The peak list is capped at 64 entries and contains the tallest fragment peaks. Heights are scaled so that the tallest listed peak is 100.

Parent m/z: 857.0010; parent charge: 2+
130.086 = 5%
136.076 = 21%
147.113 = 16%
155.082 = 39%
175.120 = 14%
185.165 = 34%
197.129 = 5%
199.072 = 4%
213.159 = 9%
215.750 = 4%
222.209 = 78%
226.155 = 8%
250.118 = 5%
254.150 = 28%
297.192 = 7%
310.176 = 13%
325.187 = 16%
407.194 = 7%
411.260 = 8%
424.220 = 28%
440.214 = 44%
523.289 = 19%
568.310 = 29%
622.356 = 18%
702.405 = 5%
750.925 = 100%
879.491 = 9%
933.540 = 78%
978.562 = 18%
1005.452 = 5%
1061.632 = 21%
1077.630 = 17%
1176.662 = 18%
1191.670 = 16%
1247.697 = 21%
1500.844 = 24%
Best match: VIPGVADKPTIVVNYK (very strong)
Modifications: none
Chemical formula: C80H133N19O22
Monoisotopic mass: 1711.9873 Da
Mass error: +0.1 ppm
Intensity explained: 79%
Backbone bonds with an ion: 11 of 15
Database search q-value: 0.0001
Precursor neutral mass: 1711.987 Da
Order not shown by the fragments: V1-I2, P3-V5, P9-T10
Labelled peaks:
y1-NH3 130.086
Y immonium 136.076
y1 147.113
int PG 155.082
a2 185.165
b2 213.159
int KP 226.155
int PGV 254.150
y2 310.176
int PGVA 325.187
y3-NH3 407.194
int PTIV 411.260
y3 424.220
int PGVAD 440.214
y4 523.289
int PGVADK 568.310
y5 622.356
y14²⁺ 750.925
y8 933.540
b10 978.562
y9 1061.632
y10 1176.662
y11 1247.697
y14 1500.844

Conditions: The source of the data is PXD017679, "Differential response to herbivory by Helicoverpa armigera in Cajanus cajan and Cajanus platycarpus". The sample analysed here came from Cajanus cajan. Recorded for this sample: material: leaf. Digestion of the proteins employed trypsin. Acquisition was done on Q Exactive HF.